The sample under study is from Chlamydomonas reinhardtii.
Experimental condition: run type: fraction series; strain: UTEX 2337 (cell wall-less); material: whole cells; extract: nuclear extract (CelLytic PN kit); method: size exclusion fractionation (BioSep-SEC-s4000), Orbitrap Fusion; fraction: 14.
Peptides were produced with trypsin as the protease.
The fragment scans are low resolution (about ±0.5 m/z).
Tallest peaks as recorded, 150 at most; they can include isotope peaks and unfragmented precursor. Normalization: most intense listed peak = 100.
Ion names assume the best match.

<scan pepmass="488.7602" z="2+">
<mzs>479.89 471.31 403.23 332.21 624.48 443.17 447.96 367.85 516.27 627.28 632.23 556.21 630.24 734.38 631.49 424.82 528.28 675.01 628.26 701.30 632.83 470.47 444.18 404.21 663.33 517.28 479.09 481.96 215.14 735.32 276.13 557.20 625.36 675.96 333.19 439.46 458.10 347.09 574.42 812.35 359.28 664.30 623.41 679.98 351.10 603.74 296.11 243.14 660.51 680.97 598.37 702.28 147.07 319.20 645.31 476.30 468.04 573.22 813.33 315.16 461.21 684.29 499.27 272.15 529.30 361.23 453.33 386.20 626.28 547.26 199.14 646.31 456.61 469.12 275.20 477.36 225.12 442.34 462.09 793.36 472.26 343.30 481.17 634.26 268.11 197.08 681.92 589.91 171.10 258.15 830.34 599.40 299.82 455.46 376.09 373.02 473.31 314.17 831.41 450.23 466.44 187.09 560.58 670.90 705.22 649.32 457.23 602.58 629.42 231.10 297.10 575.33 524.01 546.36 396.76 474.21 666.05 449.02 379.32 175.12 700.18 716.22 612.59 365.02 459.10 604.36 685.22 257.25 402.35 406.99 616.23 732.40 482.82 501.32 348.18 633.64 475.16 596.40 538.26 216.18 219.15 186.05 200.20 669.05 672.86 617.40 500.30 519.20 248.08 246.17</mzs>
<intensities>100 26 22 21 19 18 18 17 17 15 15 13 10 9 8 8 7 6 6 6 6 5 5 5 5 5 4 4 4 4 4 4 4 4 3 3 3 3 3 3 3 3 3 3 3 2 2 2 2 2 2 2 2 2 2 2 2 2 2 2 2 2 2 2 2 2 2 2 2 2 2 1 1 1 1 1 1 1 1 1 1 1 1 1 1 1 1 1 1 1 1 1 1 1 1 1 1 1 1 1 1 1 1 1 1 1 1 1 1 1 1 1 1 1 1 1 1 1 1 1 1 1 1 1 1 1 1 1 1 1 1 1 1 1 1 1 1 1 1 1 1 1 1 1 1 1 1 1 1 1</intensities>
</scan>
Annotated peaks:
479.89: parent-H2O^2
403.23: y4
332.21: y3
443.17: b4-H2O
367.85: y7^2
516.27: y5
627.28: b6-H2O
556.21: b5-H2O
734.38: y7
628.26: b6-H2O M+1
444.18: b4-H2O M+1
404.21: y4 M+1
663.33: y6
517.28: y5 M+1
215.14: a2
735.32: y7 M+1
557.20: b5-H2O M+1
574.42: b5
812.35: b8-H2O
664.30: y6 M+1
296.11: b3-H2O
243.14: b2
147.07: y1
645.31: b6
575.33: b5 M+1
Putative peptide: ELAM(ox)IAGQK (0.99)
Modifications: oxidation on M4 | Calculated mass: 975.5059 Da | Intensity explained: 51% | Bonds covered: 6 of 8 | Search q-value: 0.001 | From protein: Large ribosomal subunit protein uL5c (rpl5, Q8HTL1) | Protein's organism: Chlamydomonas reinhardtii